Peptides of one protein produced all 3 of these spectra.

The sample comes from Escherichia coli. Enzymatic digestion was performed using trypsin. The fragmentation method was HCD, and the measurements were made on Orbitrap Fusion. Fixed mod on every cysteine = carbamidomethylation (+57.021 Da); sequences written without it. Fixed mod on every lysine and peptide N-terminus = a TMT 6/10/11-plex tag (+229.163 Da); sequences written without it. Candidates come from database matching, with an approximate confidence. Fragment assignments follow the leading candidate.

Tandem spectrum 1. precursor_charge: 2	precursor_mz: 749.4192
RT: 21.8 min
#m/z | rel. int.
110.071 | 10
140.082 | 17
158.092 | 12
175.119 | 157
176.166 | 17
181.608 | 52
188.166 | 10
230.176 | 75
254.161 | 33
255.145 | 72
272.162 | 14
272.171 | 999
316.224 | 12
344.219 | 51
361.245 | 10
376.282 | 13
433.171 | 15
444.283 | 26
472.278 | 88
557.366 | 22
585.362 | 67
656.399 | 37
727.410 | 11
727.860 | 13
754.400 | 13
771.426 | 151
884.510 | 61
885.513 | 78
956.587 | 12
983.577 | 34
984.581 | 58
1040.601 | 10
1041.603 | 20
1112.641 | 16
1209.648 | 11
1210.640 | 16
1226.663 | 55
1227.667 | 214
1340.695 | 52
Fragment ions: 175.119 is y_1; 272.171 is y_2; 727.410 is y_7; 344.219 is b_1; 472.278 is b_2; 585.362 is b_3; 656.399 is b_4; 771.426 is b_5; 884.510 is b_6; 983.577 is b_7; 1040.601 is b_8; 1226.663 is b_10; 158.092 is y_1-NH3; 254.161 is y_2-H2O; 255.145 is y_2-NH3; 754.400 is b_5-NH3; 1209.648 is b_10-NH3; 316.224 is a_1; 444.283 is a_2; 557.366 is a_3
First choice: NQIADLVGADPR (0.99)

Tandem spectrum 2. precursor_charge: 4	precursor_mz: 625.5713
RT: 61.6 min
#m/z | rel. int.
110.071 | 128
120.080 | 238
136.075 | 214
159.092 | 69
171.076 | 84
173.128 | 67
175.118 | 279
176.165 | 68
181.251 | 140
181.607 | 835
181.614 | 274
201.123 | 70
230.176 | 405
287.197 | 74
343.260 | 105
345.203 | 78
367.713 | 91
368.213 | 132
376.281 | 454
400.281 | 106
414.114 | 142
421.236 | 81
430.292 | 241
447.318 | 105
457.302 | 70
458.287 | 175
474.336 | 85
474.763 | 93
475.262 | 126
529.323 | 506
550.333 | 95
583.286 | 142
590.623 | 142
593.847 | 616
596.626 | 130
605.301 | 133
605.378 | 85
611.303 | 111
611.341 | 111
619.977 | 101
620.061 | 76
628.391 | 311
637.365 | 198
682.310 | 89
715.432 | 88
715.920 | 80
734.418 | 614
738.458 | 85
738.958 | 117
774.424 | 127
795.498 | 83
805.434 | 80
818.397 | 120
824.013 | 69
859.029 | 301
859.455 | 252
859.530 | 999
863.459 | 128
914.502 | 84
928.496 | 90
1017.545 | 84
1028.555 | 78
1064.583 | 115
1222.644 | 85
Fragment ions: 175.118 is y_1; 550.333 is y_4; 637.365 is y_5; 734.418 is y_6; 367.713 is y_6++; 863.459 is y_7; 345.203 is b_1; 458.287 is b_2; 529.323 is b_3; 628.391 is b_4; 715.432 is b_5; 1017.545 is b_9; 928.496 is b_8-H2O; 430.292 is a_2; 136.075 is Y immonium
First choice: DLAVSSGSACTSASLEPSYVLR (0.99)

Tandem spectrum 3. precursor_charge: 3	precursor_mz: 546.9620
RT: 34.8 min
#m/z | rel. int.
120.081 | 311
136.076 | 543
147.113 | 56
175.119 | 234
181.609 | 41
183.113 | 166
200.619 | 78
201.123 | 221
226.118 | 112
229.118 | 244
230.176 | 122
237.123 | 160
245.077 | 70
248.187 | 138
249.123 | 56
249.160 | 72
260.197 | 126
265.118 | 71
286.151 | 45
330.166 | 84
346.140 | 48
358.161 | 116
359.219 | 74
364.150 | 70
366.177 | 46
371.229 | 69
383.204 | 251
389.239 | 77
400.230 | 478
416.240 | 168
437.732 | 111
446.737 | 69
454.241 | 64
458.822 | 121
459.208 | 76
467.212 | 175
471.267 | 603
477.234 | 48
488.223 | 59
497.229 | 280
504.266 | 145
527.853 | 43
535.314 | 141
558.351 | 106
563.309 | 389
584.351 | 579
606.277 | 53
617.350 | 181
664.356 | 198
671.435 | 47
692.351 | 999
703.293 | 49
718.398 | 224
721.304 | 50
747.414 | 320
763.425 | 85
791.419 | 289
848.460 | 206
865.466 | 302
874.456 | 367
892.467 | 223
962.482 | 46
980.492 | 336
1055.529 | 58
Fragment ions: 175.119 is y_1; 400.230 is y_3; 200.619 is y_3++; 471.267 is y_4; 584.351 is y_5; 747.414 is y_6; 848.460 is y_7; 359.219 is b_1; 416.240 is b_2; 563.309 is b_3; 692.351 is b_4; 791.419 is b_5; 892.467 is b_6; 1055.529 is b_7; 286.151 is y_2-NH3; 383.204 is y_3-NH3; 454.241 is y_4-NH3; 874.456 is b_6-H2O; 535.314 is a_3; 664.356 is a_4; 763.425 is a_5; 183.113 is int(VT-H2O); 201.123 is int(VT); 226.118 is int(PQ); 229.118 is int(EV); 237.123 is int(TY-CO); 265.118 is int(TY); 330.166 is int(EVT); 477.234 is int(FEVT); 120.081 is F immonium; 136.076 is Y immonium
First choice: EGFEVTYLAPQR (0.99)

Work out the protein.
Cysteine desulfurase IscS (iscS, P0A6B9).

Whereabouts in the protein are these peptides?
NQIADLVGADPR (56-67), EGFEVTYLAPQR (117-128), DLAVSSGSACTSASLEPSYVLR (319-340).

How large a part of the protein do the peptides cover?
46 of 404 residues (11%).